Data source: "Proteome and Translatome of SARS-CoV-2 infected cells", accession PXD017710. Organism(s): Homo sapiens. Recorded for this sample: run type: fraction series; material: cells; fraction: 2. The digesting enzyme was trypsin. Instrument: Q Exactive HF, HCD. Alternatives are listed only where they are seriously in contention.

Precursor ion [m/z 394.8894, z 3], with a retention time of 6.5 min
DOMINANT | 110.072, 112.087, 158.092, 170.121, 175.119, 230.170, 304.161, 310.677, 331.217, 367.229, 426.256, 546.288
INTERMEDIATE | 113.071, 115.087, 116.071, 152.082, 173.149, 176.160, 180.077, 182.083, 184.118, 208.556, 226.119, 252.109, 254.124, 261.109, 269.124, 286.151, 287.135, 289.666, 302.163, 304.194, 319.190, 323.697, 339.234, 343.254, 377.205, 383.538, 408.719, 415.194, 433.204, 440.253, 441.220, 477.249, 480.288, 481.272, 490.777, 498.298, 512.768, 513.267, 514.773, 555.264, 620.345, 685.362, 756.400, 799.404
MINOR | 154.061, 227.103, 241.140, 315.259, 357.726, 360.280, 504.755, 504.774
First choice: (tmt)-HNRLEER (0.99)
PTMs: a TMT 6/10/11-plex tag on the N-terminus; Calculated monoisotopic mass: 1181.6468 Da; Precursor error: -0.4 ppm; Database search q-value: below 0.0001; Protein: Eukaryotic translation initiation factor 3 subunit A (EIF3A, Q14152); Protein positions: 788-794; Protein's organism: Homo sapiens; Neutral mass: 1181.646 Da; Order taken from the database: none
Fragment annotation: {"y1": 175.119, "y2": 304.161, "y3": 433.204, "y4": 546.288, "y6^2": 408.719, "b1": 367.229, "b1^2": 184.118, "b2": 481.272, "b2^2": 241.140, "b3^2": 319.190, "b5^2": 440.253, "b6^2": 504.774, "y1-NH3": 158.092, "y2-H2O": 286.151, "y2-NH3": 287.135, "y3-H2O": 415.194, "y5-NH3": 685.362, "y6-NH3": 799.404, "b3-NH3": 620.345, "b3-NH3^2": 310.677, "a1": 339.234, "imm. H": 110.072, "imm. R-NH3": 112.087, "intact tag": 230.170}